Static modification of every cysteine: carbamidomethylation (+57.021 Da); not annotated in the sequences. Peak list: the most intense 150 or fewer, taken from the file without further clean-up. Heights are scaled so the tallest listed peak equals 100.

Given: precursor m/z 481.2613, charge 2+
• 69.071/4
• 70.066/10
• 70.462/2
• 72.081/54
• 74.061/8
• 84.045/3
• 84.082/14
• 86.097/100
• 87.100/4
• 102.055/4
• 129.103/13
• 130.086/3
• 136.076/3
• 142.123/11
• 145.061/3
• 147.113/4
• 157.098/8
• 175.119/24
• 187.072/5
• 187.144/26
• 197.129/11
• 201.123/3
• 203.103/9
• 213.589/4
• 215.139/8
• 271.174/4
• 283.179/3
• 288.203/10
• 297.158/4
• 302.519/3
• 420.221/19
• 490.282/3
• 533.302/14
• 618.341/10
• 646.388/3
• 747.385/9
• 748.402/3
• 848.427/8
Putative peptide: ITEGAAMIR, probability 0.99
PTMs: none | Chemical formula: C40H72N12O13S | Matched intensity: 55% | Cleavages seen: 6 of 8 | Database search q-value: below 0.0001 | Neutral mass: 960.508 Da | Stretches of unproven order: G4-A5, A6-M7
What each peak is: 175.119 (y1 +R), 288.203 (y2 +I), 490.282 (y4 +AM), 618.341 (y6 +GA), 747.385 (y7 +E), 848.427 (y8 +T), 215.139 (b2 +IT), 271.174 (y2-NH3), 197.129 (b2-H2O), 187.144 (a2), 187.072 (internal EG), 74.061 (imm T), 84.045 (imm E-H2O), 86.097 (imm L/I), 102.055 (imm E), 87.100 (imm L/I isotope)

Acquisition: The biological material was derived from Microbacterium sp. LEw-1055. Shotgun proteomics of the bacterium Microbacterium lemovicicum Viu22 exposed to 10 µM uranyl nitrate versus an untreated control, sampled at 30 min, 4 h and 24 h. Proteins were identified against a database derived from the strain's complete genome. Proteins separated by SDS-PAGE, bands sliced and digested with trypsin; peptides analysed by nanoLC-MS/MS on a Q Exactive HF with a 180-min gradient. Conditions of this sample: strain: Viu22. Enzyme used for proteolysis: trypsin. Instrument used: Q Exactive HF.